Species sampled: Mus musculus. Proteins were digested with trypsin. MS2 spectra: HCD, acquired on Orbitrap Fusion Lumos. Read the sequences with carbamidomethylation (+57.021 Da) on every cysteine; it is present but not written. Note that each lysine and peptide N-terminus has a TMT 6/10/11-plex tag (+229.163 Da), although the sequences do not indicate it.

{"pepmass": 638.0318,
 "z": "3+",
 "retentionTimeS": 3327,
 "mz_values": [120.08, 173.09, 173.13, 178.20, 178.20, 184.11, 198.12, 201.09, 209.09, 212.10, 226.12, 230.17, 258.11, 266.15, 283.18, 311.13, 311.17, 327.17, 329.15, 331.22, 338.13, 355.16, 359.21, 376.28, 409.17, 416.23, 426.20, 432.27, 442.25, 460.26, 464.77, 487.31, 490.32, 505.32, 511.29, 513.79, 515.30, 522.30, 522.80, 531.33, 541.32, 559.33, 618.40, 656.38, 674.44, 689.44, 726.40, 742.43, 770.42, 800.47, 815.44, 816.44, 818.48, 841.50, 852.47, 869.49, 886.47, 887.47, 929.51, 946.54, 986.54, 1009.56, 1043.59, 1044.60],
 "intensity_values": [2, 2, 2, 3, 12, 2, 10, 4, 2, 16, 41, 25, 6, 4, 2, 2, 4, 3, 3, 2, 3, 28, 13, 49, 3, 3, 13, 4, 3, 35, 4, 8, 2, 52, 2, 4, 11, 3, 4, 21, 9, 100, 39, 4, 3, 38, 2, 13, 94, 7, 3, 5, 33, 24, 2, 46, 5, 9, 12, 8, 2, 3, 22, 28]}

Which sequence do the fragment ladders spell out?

Neutral precursor mass: 1911.074 Da, from m/z 638.0318 at charge 3+.

y ladder (C-terminus first), start = water + proton (19.018):
y1 376.28: +357.26 = K(+229.16)
y2 505.32: +129.04 = E
y3 618.40: +113.08 = L/I
y4 689.44: +71.04 = A
y5 818.48: +129.04 = E
y6 946.54: +128.06 = Q
y7 1043.59: +97.05 = P
Interval from the last y ion to the full peptide (MH+): 868.49 = an unresolved gap

Series: b; read from: N-terminus; start: a proton (1.007):
b1 359.21: +358.20 = E with the terminal +229.16
b2 460.26: +101.05 = T
b3 559.33: +99.07 = V
b4 656.38: +97.05 = P
b5 770.42: +114.04 = N
b6 869.49: +99.07 = V

Peptide matched to the spectrum: ETVPNVPQEALEK, computed mass 1911.072 Da. Telling L from I takes more than these masses.

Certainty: 99%
Marked peaks: int(EA-CO) = 173.09, int(PN-CO) = 184.11, int(PQ-CO) = 198.12, int(EA) = 201.09, int(PN) = 212.10, int(PQ) = 226.12, intact tag = 230.17, int(QE) = 258.11, int(QEA-H2O) = 311.13, int(VPN) = 311.17, int(QEA) = 329.15, a1+ = 331.22, int(PQE) = 355.16, b1+ = 359.21, y1+ = 376.28, int(PQEA) = 426.20, a2+ = 432.27, b2-H2O+ = 442.25, b2+ = 460.26, y6-H2O++ = 464.77, y2-H2O+ = 487.31, y2+ = 505.32, y7-NH3++ = 513.79, y7++ = 522.30, a3+ = 531.33, b3-H2O+ = 541.32, b3+ = 559.33, y3+ = 618.40, b4+ = 656.38, y4+ = 689.44, a5+ = 742.43, b5+ = 770.42, y5-H2O+ = 800.47, y5+ = 818.48, a6+ = 841.50, b6-NH3+ = 852.47, b6+ = 869.49, y6-NH3+ = 929.51, y6+ = 946.54, y7+ = 1043.59, y7+ isotope = 1044.60